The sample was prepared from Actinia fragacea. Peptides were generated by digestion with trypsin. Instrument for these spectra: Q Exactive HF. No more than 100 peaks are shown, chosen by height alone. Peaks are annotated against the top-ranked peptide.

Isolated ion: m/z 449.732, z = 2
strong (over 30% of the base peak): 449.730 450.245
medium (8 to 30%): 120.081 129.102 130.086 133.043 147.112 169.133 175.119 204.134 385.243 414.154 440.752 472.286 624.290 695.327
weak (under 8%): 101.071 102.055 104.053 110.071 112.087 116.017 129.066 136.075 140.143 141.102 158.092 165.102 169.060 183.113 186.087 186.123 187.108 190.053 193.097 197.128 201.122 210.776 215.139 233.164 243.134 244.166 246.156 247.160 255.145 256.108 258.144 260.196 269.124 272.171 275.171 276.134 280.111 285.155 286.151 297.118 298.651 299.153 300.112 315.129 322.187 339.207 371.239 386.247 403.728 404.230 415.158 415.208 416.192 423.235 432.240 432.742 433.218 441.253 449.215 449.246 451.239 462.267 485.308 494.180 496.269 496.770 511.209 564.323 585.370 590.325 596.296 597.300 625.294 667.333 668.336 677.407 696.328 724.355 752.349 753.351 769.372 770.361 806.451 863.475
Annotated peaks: y(1) +K 147.112, y(2) +G 204.134, y(3) +A 275.171, y(5) +PL 485.308, b(2) +C[+39.9949]R 300.112, b(3) +N 414.154, b(4) +P 511.209, b(4)++ 256.108, b(5) +L 624.290, b(6) +A 695.327, b(7) +G 752.349, y(1)-H2O 129.102, y(1)-NH3 130.086, y(2)-H2O 186.123, y(2)-NH3 187.108, y(3)-NH3 258.144, b(4)-NH3 494.180, a(1) 116.017, a(5) 596.296, a(6) 667.333, a(7) 724.355, prec++ 449.730, Imm-R-NH3 112.087, b(3) iso1 415.158, a(5) iso1 597.300, b(5) iso1 625.294, a(6) iso1 668.336, b(6) iso1 696.328, b(7) iso1 753.351
Matches:
* C[+39.9949]RNPLAGK, probability 0.75
* anything else, probability 0.25
Measured neutral mass: 897.449 Da